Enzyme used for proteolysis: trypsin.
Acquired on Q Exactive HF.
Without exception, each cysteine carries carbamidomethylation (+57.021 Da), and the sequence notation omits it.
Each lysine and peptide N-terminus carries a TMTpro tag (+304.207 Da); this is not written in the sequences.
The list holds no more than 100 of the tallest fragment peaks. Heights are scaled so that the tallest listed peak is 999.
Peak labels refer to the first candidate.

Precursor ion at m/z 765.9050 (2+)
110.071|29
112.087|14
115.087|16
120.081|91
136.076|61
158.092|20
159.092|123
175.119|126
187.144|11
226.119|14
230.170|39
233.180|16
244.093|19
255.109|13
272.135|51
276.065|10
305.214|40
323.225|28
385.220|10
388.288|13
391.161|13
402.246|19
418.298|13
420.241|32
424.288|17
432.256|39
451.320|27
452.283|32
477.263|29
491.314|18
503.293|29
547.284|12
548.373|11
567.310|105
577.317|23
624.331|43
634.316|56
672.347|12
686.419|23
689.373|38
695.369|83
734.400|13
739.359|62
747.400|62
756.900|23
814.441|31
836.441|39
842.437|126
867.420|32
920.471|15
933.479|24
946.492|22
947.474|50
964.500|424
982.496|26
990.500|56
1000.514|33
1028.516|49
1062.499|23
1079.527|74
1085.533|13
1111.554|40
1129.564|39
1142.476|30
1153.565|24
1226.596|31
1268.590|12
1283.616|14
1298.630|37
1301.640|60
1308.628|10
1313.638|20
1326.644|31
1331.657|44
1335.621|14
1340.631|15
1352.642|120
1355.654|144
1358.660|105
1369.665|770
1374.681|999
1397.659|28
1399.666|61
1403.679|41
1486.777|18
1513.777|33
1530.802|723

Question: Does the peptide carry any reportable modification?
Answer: Modifications to report: none.

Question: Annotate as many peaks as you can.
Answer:
ion	m/z
imm. R-NH3	112.087
imm. F	120.081
y1-NH3	158.092
imm. W	159.092
y1	175.119
y2-NH3	272.135
intact tag	305.214
y3-NH3	385.220
internal DQF	391.161
y3	402.246
a1	424.288
b1	452.283
y4	503.293
b2	567.310
y5-NH3	672.347
y5	689.373
b3	695.369
parent-H2O 2+	756.900
a4	814.441
y6	836.441
b4	842.437
y7-H2O	946.492
y7-NH3	947.474
y7	964.500
b5	1028.516
y8-NH3	1062.499
y8	1079.527
b6-H2O	1111.554
b6	1129.564
parent	1530.802

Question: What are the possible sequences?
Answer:
- FDQFWTINR [high, 99%]

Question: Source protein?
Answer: Autophagy protein 5 (Atg5, Q3MQ06), residues 162 to 170.

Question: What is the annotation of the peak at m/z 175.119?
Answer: m/z 175.119 is identified as y1, representing the last residue (R), charge 1+.

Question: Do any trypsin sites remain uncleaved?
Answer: No site was missed.

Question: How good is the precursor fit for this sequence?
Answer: We calculate m/z 765.9049, so the error is +0.2 ppm.